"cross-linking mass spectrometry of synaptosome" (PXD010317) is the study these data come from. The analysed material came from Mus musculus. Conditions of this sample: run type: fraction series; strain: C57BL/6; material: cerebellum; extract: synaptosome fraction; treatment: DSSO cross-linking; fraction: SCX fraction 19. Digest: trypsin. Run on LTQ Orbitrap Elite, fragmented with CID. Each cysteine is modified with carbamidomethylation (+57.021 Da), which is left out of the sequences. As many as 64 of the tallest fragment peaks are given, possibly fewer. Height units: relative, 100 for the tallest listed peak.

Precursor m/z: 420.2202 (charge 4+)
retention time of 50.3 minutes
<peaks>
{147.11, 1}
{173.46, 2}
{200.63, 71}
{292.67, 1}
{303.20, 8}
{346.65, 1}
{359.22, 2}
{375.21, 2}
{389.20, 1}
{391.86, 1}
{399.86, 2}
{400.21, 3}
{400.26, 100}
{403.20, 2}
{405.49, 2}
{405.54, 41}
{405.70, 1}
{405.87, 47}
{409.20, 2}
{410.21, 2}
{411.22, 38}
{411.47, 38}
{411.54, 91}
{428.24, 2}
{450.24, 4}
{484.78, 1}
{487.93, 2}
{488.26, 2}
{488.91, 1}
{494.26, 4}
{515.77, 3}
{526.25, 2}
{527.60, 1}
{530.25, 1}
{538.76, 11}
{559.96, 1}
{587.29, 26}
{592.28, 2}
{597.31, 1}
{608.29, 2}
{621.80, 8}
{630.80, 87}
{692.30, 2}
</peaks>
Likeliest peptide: ESLHENLRDPSPGVK 99%
Modifications: none
Chemical formula: C71H116N22O25
Calculated monoisotopic mass: 1676.8482 Da
Precursor mass error: +2.1 ppm
Matched intensity: 52%
Bonds covered: 8 of 14
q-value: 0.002
Source protein: Paladin (Pald1, P70261)
Organism: Mus musculus
Ions assigned: y1 147.11, y4^2+ 200.63, y6^2+ 292.67, y3 303.20, b6-18^2+ 346.65, y4 400.26, b7-18^2+ 403.20, y8^2+ 428.24, y12^3+ 450.24, y9^2+ 484.78, y13^3+ 487.93, y13^3+ isotope 488.26, b9-18^2+ 538.76, p^3+ 559.96, b10-18^2+ 587.29, y11-18^2+ 597.31, b11-18^2+ 630.80, b6-18 692.30